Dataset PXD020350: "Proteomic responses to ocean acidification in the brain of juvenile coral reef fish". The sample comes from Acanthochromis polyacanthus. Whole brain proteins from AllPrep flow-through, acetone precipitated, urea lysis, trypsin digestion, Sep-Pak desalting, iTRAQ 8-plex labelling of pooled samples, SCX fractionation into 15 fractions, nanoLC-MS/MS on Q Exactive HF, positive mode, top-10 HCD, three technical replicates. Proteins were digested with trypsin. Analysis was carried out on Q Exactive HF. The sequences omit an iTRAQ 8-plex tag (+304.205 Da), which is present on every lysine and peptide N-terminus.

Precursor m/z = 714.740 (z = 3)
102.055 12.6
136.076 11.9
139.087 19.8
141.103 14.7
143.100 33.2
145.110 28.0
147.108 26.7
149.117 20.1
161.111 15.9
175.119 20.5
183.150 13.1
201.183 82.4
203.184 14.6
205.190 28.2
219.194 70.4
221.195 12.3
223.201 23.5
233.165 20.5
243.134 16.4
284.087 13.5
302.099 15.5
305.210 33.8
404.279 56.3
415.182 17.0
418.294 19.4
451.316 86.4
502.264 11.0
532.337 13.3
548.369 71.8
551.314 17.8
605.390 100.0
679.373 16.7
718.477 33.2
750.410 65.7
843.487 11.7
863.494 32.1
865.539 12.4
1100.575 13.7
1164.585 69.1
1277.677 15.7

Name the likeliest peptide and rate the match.
  VM(+15.99)AGALEGDLFIGPK (very strong, 99%)

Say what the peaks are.
605.390 y3 | 451.316 y1 | 548.369 y2 | 1164.585 b9 | 750.410 b5 | 404.279 b1 | 305.210 cleaved tag | 718.477 y4 | 863.494 b6 | 551.314 b2 | 415.182 int. LEGD | 679.373 b4 | 243.134 int. LE | 1277.677 b10 | 302.099 int. EGD | 284.087 int. EGD-H2O | 102.055 E immonium | 865.539 y5

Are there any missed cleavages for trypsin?
The peptide contains none.

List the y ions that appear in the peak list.
y1, y2, y3, y4 and y5.

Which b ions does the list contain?
b1, b2, b4, b5, b6, b9 and b10.